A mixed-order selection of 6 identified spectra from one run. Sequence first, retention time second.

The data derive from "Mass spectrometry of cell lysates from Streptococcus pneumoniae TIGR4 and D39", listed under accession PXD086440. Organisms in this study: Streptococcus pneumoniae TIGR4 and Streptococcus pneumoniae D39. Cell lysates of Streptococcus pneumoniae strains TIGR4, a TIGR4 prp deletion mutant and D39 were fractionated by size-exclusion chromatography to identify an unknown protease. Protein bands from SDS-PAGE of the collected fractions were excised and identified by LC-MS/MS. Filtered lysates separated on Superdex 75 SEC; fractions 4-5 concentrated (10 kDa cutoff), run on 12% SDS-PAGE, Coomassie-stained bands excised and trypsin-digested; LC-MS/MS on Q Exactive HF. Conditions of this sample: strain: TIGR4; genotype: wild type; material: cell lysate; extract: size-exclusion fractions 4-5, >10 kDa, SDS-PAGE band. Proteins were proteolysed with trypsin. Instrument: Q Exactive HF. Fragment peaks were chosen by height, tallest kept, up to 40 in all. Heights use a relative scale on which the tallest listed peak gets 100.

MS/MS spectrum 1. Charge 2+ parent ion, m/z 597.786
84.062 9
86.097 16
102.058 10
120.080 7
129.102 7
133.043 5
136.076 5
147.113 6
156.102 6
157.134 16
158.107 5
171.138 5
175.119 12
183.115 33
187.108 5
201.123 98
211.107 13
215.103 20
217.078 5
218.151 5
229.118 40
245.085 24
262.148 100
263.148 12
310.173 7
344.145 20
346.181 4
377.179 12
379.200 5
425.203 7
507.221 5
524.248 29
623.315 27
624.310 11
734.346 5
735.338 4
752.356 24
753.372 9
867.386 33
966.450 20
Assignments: imm(F) (120.080), y1 (175.119), internal VD-28 (187.108), a2 (201.123), b2-18 (211.107), internal VD (215.103), b2 (229.118), y2 (262.148), b3-18 (310.173), internal VDE (344.145), y3 (377.179), b4-18 (425.203), y4-17 (507.221), y4 (524.248), y5 (623.315), y6-18 (734.346), y6-17 (735.338), y6 (752.356), y7 (867.386), y8 (966.450)
Best hit: EVVDEVFDSR (99%)
tR = 58.7 min

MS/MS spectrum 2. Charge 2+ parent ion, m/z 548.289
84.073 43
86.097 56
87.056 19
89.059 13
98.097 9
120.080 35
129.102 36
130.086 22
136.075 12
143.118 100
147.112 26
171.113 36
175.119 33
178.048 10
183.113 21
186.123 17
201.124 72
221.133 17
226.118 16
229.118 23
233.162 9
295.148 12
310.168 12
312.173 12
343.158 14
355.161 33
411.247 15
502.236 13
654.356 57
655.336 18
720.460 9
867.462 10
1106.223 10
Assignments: imm(L/I) (86.097), imm(N) (87.056), y1 (175.119), a2 (201.124), b2 (229.118), y2-17 (295.148), y2 (312.173), b3 (343.158), y3 (411.247), y5 (654.356), y7 (867.462)
Best hit: DLNVGWVHR (99%)
tR = 58.5 min

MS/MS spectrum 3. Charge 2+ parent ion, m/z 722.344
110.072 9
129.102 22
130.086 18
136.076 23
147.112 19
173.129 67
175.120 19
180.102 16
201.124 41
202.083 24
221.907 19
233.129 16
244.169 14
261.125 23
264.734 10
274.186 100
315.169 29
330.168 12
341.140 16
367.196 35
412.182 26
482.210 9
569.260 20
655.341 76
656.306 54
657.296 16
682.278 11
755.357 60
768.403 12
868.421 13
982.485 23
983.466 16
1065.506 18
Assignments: y1-18 (129.102), y1-17 (130.086), imm(Y) (136.076), y1 (147.112), b2 (202.083), b3 (315.169), y3 (367.196), y5 (569.260), y12-18(2+) (656.306), y7 (755.357), y9 (982.485)
Best hit: NSLM(+15.99)NIVSSDGYK (99%)
tR = 60.3 min

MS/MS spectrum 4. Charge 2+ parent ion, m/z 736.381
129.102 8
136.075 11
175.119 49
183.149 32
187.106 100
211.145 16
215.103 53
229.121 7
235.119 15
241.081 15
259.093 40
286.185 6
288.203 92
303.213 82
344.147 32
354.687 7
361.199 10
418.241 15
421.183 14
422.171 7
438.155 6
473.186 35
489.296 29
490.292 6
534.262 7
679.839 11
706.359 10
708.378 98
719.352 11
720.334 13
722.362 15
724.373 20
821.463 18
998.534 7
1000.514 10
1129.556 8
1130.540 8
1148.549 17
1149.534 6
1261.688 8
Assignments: y1-18 (129.102), a2 (183.149), b2 (211.145), y2-17 (286.185), y2 (303.213), internal DLD (344.147), y3 (489.296), y11(2+) (679.839), y5 (719.352), y9-18 (1130.540), y9 (1148.549)
Best hit: IPLSNDLDDWRK (99%)
tR = 65.2 min

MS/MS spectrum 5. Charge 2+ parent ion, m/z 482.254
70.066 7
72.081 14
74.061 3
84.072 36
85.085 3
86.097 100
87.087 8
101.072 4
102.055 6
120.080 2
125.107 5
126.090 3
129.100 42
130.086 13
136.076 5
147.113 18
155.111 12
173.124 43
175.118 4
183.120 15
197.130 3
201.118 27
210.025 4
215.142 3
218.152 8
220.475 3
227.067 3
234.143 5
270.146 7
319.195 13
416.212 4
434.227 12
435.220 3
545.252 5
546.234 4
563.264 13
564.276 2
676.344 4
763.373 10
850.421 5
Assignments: imm(T) (74.061), imm(L/I) (86.097), imm(E) (102.055), y1-17 (130.086), y1 (147.113), y2 (218.152), b3-18 (270.146), y3 (319.195), y4-18 (416.212), y4 (434.227), y5-18 (545.252), y5-17 (546.234), y5 (563.264), y6 (676.344), y7 (763.373), y8 (850.421)
Best hit: LSSLEDTAK (99%)
tR = 16.1 min

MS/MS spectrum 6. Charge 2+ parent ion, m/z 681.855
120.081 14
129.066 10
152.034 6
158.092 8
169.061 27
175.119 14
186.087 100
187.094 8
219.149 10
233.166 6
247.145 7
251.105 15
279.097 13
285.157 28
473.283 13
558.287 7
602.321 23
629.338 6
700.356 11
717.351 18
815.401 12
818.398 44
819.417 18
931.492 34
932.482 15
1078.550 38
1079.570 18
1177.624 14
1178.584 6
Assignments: imm(F) (120.081), a2 (158.092), b2-17 (169.061), y1 (175.119), b2 (186.087), internal VF-28 (219.149), internal VF (247.145), b3 (285.157), y4 (473.283), y5 (602.321), y6 (717.351), y7 (818.398), y9 (1078.550), y10 (1177.624)
Best hit: GQVFLTDEQVAR (99%)
tR = 58.3 min